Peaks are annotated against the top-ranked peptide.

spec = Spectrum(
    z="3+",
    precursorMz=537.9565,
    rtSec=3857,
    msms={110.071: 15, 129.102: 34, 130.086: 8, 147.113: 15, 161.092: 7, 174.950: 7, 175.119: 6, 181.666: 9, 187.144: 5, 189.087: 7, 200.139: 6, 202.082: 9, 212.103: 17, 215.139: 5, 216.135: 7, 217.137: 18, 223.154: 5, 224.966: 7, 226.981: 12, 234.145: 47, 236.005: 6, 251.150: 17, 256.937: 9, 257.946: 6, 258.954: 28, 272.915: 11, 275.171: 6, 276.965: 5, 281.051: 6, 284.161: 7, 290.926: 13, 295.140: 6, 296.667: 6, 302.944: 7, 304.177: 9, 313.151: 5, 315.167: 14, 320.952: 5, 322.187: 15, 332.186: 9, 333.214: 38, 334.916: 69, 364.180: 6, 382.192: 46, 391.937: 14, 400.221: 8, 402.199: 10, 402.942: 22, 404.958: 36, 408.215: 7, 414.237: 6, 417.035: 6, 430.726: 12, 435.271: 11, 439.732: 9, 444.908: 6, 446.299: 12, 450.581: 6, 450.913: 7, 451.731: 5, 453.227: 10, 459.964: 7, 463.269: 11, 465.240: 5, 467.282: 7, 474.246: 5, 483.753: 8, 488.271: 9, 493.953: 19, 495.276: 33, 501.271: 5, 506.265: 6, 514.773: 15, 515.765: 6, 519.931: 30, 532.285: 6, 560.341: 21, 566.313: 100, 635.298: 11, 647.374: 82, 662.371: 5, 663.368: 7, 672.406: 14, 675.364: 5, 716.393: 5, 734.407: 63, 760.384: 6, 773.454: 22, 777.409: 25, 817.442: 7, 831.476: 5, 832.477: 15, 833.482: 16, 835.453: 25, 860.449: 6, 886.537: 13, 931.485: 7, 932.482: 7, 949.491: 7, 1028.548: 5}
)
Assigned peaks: b5 at 566.313 | y6 at 647.374 | y7 at 734.407 | y2 at 234.145 | b3 at 382.192 | y3 at 333.214 | y1-H2O at 129.102 | b4 at 495.276 | b7 at 777.409 | y8 at 835.453 | y5 at 560.341 | a2 at 217.137 | int PN at 212.103 | int LH at 251.150 | int HLA at 322.187 | y1 at 147.113 | y10-H2O^2+ at 514.773 | imm. H at 110.071 | int SNI at 315.167 | y4 at 446.299 | b8-H2O^2+ at 430.726 | int LHLA at 435.271 | int SSNI at 402.199 | b8^2+ at 439.732 | int SN at 202.082 | b6^2+ at 332.186 | y1-NH3 at 130.086 | y2-H2O at 216.135 | a4 at 467.282 | b6 at 663.368 | y9-H2O M+1 at 932.482 | y9 at 949.491 | y9-H2O at 931.485 | y8-H2O at 817.442 | int PNT-H2O at 295.140 | precursor-NH3^3+ at 532.285 | b8-H2O at 860.449 | b7-NH3 at 760.384 | int SNIV at 414.237 | b3-H2O at 364.180 | b9-H2O^2+ at 474.246 | int LH-CO at 223.154 | y10-H2O at 1028.548 | y7-H2O at 716.393 | y4-NH3^2+ at 215.139 | int PNT at 313.151 | y13-H2O^2+ at 675.364
Interpretation: MLHLAPNTSSNIVSK (prob. 0.99)
Formula: C69H118N20O22S
Precursor error: +1.6 ppm
Share of listed intensity explained: 59%
Protein: Iron-sulfur cluster assembly SufBD family protein Rv1461 (Rv1461, P9WFP7)
Residues: 712-726
Likely interfering peptide: STLTNALVGAK (2+), giving b2 at 189.087 | y3 at 275.171 | y7 at 672.406 | y8 at 773.454 | y9 at 886.537

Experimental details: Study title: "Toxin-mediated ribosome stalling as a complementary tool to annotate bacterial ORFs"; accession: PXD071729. The sample was obtained from Mycobacterium tuberculosis H37Rv. The proteins had been digested by trypsin. Instrument | Orbitrap Eclipse.